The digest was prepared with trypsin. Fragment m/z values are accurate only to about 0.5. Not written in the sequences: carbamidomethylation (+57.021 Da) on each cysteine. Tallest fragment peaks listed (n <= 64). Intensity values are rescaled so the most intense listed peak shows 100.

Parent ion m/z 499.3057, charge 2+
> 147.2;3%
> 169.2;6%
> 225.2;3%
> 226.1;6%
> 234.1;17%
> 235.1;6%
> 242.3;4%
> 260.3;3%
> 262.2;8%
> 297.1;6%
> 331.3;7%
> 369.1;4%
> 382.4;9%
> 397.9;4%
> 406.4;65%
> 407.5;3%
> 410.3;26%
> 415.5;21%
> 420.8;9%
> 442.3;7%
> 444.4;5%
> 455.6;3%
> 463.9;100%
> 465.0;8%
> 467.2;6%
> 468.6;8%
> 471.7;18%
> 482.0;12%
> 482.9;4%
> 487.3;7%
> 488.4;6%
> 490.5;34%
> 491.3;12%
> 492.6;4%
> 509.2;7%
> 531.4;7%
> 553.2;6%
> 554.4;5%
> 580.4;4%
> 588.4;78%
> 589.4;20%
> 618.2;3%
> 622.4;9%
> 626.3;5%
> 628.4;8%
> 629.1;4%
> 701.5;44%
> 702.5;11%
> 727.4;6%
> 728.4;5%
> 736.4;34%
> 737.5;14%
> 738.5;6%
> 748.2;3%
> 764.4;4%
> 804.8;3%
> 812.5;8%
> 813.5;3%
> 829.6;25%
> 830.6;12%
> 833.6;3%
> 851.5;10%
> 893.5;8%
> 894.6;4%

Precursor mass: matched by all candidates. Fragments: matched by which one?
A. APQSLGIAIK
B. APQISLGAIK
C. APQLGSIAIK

C (APQLGSIAIK).

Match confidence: high
Interpreted peaks: 147.2 [y1+], 260.3 [y2+], 331.3 [y3+], 444.4 [y4+], 531.4 [y5+], 588.4 [y6+], 701.5 [y7+], 829.6 [y8+], 415.5 [y8++], 463.9 [y9++], 169.2 [b2+], 297.1 [b3+], 410.3 [b4+], 467.2 [b5+], 851.5 [b9+], 242.3 [y2-H2O+], 812.5 [y8-NH3+], 406.4 [y8-H2O++], 382.4 [a4+], 490.5 [prec-H2O++], 589.4 [y6+ isotope], 702.5 [y7+ isotope], 813.5 [y8-NH3+ isotope], 830.6 [y8+ isotope]